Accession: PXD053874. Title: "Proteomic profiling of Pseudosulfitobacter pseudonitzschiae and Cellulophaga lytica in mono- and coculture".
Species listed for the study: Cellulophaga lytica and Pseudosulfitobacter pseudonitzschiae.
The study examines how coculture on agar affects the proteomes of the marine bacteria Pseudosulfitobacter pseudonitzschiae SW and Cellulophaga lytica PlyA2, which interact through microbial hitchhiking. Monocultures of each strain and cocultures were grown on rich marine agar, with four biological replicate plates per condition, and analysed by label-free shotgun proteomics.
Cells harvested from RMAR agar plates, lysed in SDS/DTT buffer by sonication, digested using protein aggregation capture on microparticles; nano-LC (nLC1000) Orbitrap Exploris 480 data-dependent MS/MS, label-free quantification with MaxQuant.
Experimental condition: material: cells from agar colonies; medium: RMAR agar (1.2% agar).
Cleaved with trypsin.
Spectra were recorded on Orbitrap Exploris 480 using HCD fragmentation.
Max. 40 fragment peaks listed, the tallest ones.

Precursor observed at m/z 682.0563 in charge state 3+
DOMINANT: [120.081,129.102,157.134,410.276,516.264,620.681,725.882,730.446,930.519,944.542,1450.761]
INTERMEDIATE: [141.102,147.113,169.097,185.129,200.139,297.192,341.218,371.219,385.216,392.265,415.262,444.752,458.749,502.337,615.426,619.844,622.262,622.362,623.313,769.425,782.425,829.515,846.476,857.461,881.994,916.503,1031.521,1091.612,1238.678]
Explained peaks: 147.113 -> y1 +K; 502.337 -> y4 +NKL; 615.426 -> y5 +I; 730.446 -> y6 +D; 829.515 -> y7 +V; 415.262 -> y7++; 944.542 -> y8 +D; 1091.612 -> y9 +F; 1238.678 -> y10 +F; 619.844 -> y10++; 1450.761 -> y12 +PD; 725.882 -> y12++; 782.425 -> y13++ +L; 846.476 -> y14++ +K; 881.994 -> y15++ +A; 930.519 -> y16++ +P; 620.681 -> y16+++; 185.129 -> b2 +AL; 129.102 -> y1-H2O; 157.134 -> a2; 141.102 -> int PA-CO; 169.097 -> int PA; 200.139 -> int AK; 297.192 -> int PAK; 410.276 -> int LPAK; 120.081 -> Imm-F
Candidates, best first:
#1 ALPAKLPDFFDVDINKLK | very high, 99%
Modified residues: none
Molecular formula: C97H154N22O26
Error: +3.2 ppm
Cleavages seen: 13 of 17
Taxon: Cellulophaga lytica
Neutral mass: 2043.147 Da
Order not shown by the fragments: A1-L2, P7-D8, N15-L17